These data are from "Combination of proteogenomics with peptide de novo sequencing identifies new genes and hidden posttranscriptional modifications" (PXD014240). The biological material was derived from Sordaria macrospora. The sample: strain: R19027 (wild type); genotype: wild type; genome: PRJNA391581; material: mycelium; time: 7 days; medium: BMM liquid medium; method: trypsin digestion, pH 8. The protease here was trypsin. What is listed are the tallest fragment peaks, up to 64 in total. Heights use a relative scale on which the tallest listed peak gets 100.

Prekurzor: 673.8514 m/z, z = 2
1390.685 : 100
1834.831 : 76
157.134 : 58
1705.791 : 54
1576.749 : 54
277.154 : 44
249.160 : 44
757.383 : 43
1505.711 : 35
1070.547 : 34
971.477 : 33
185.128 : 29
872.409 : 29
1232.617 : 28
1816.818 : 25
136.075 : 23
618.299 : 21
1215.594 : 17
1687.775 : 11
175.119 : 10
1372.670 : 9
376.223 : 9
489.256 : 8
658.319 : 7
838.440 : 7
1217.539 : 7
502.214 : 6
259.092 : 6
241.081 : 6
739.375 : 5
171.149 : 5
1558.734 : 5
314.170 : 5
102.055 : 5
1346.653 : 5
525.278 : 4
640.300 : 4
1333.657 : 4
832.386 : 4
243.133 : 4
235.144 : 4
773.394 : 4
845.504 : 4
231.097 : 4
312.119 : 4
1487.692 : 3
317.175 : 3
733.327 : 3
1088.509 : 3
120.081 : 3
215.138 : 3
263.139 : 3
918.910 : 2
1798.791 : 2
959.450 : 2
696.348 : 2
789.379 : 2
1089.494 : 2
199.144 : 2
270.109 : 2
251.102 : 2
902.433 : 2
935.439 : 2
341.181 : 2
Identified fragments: y5 at 502.21, y6 at 658.32, y7 at 757.38, y8 at 872.41, y9 at 971.48, y10 at 1070.55, b2 at 277.15, b3 at 376.22, y6-H2O at 640.30, y7-H2O at 739.38, y11-H2O at 1215.59, a2 at 249.16, int(PGD) at 270.11, Imm-Y at 136.08
Best match: LYVVDVRPGDVD [near certain]
PTMs: none; Elemental formula: C60H95N15O20; Monoisotopic mass: 1345.6878 Da; Precursor error: +0.3 ppm; Explained intensity: 32%; Backbone bonds with an ion: 6 of 11; Neutral mass: 1345.688 Da
Apparently also in the isolation window: ALEEADGTPFRVDEWQR, 3+, precursor 673.66. Ions: y1 at 175.12, b2 at 185.13, b3 at 314.17, y3 at 489.26, y4 at 618.30, y5 at 733.33, y9 at 1232.62, y10 at 1333.66, y11 at 1390.69, y12 at 1505.71, y13 at 1576.75, y14 at 1705.79, y15 at 1834.83